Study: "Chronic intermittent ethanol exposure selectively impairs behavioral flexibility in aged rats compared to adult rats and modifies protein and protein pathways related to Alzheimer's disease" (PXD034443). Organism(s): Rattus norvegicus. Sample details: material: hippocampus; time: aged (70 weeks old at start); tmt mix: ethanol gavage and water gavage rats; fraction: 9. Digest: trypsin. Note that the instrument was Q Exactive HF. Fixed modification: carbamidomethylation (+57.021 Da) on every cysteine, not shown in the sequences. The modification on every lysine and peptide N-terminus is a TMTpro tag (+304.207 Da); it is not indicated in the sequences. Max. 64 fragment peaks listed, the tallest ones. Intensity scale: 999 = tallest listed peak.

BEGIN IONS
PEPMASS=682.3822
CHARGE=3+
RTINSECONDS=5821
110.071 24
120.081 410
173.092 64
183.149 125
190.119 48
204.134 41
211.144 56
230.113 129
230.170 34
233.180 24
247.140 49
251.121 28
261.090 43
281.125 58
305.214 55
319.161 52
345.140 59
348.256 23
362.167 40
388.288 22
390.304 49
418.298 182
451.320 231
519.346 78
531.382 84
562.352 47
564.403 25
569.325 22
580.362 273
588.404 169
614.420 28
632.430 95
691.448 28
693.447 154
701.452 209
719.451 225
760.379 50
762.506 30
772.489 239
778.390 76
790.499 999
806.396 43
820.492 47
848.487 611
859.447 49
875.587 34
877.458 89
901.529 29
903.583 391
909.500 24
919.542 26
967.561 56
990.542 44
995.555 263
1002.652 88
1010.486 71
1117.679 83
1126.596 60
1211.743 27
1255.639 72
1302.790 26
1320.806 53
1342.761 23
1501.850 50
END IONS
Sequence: ILGMEFMEPLEK
How sure: very strong
Calculated monoisotopic mass: 2044.1234 Da | Intensity explained: 65% | Bonds covered: 11 of 11 | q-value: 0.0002 | Protein: Meckelin (Tmem67, P0C152) | Position in protein: 902-913 | Taxon: Rattus norvegicus | Precursor neutral mass: 2044.125 Da
Peak identities:
451.32	y1
580.36	y2
693.45	y3
790.50	y4
919.54	y5
418.30	b1
531.38	b2
588.40	b3
719.45	b4
848.49	b5
995.56	b6
1126.60	b7
1255.64	b8
562.35	y2-H2O
772.49	y4-H2O
901.53	y5-H2O
390.30	a1
691.45	a4
820.49	a5
967.56	a6
183.15	PL-CO internal
211.14	PL internal
261.09	ME internal
120.08	imm. F
305.21	whole tag